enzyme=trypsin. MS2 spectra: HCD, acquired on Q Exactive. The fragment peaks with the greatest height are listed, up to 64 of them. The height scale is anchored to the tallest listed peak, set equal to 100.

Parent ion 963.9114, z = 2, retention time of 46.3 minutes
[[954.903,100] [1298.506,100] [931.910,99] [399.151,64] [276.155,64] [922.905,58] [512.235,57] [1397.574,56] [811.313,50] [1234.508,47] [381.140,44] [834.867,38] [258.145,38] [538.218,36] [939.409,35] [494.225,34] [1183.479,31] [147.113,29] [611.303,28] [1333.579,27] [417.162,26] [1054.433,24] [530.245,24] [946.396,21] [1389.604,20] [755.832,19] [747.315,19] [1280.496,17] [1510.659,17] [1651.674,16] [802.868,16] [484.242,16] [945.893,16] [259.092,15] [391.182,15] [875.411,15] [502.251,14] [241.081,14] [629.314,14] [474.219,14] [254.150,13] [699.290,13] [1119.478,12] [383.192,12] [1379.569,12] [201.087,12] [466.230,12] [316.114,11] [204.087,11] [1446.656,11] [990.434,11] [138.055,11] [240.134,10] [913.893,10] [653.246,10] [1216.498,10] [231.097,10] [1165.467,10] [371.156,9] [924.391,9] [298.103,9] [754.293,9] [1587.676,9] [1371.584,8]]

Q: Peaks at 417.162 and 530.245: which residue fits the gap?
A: Subtraction gives 113.083, which matches the residue mass of leucine or isoleucine (L/I) (113.084).

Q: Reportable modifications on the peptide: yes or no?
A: Yes, it is modified: oxidation on M14.

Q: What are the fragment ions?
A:
- 147.11: y1
- 276.16: y2
- 391.18: y3
- 538.22: y4
- 653.25: y5
- 754.29: y6
- 811.31: y7
- 939.41: y8
- 1054.43: y9
- 1183.48: y10
- 1298.51: y11
- 1397.57: y12
- 699.29: y12(2+)
- 1510.66: y13
- 755.83: y13(2+)
- 834.87: y15(2+)
- 259.09: b2
- 316.11: b3
- 417.16: b4
- 530.25: b5
- 629.31: b6
- 1389.60: b13
- 1651.67: b15
- 258.15: y2-18
- 474.22: y4-64
- 875.41: y8-64
- 990.43: y9-64
- 1119.48: y10-64
- 1165.47: y10-18
- 1234.51: y11-64
- 1280.50: y11-18
- 1333.58: y12-64
- 1379.57: y12-18
- 1446.66: y13-64
- 747.32: y13-17(2+)
- 802.87: y15-64(2+)
- 241.08: b2-18
- 298.10: b3-18
- 399.15: b4-18
- 512.24: b5-18
- 611.30: b6-18
- 1371.58: b13-18
- 1587.68: b15-64
- 231.10: a2
- 502.25: a5
- 931.91: precursor-64(2+)
- 954.90: precursor-18(2+)

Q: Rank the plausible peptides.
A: EEGTLVDEDKGTDM(ox)DEK
Confidence: 99%

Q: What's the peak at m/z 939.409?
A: For m/z 939.409, the assignment is y8: the last 8 residues (KGTDMDEK), charge 1+.

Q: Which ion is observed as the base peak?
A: Assignment for m/z 954.903: precursor-18(2+), i.e. the whole peptide after loss of water.

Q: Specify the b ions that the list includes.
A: b2, b3, b4, b5, b6, b13 and b15.